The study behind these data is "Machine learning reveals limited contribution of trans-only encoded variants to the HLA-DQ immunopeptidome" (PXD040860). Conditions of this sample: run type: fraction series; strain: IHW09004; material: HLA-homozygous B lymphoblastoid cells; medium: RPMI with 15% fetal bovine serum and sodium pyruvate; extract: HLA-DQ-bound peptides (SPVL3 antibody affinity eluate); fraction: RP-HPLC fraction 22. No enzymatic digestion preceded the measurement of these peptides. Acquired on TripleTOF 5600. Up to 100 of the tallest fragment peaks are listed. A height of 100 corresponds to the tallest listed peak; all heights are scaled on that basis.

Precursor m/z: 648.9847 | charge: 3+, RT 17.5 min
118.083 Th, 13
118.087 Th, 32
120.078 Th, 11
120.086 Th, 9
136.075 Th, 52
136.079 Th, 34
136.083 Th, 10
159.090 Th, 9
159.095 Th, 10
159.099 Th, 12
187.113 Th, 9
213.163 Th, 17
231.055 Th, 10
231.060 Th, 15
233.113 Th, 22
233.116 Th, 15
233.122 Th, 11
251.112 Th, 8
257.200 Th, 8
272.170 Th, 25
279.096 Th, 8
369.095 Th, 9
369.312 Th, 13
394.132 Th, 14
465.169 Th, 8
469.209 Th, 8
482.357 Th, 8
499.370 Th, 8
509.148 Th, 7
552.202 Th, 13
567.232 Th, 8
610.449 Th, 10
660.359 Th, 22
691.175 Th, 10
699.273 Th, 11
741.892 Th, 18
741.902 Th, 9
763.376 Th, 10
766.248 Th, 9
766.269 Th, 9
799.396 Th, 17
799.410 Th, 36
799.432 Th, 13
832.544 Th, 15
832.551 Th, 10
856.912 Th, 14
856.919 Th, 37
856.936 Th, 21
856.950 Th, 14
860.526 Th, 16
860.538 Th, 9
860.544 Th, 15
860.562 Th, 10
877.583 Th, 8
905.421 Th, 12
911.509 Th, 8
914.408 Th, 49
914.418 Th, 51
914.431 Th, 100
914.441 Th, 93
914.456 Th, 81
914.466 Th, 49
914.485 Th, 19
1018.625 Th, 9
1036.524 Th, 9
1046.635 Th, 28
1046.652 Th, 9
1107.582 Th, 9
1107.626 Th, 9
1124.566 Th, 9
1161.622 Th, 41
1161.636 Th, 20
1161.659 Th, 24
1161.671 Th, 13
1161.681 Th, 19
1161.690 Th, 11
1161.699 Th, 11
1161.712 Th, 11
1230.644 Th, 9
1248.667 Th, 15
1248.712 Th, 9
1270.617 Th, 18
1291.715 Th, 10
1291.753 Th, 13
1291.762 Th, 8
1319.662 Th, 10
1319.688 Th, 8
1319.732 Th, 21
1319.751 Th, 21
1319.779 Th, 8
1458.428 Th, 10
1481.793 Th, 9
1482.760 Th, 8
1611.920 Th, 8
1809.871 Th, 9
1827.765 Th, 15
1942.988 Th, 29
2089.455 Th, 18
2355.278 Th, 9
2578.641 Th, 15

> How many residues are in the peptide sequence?
Peptide length = 16 residues.

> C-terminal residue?
V (valine).

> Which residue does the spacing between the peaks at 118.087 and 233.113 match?
Here the gap is 115.026, a match for aspartate (D) with its residue mass of 115.027.

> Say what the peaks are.
118.087: y1 +V; 233.113: y2 +D; 213.163: b2 +IV; 610.449: b5 +LRK; 860.538: b7 +SY; 1046.635: b8 +W; 1161.636: b9 +D; 1248.667: b10 +S; 1319.732: b11 +A; 660.359: b11++; 1482.760: b12 +Y; 741.892: b12++; 799.410: b13++ +D; 856.919: b14++ +D; 914.431: b15++ +D; 1230.644: b10-H2O; 1809.871: b15-H2O; 905.421: b15-H2O++; 832.544: a7; 1018.625: a8; 1291.715: a11; 136.075: Y immonium; 159.090: W immonium

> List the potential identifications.
1. IVLRKSYWDSAYDDDV - confident, 99%

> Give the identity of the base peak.
m/z: 914.431 | Ion: b15++ | Description: the first 15 residues (IVLRKSYWDSAYDDD), charge 2+

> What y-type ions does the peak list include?
y1 and y2.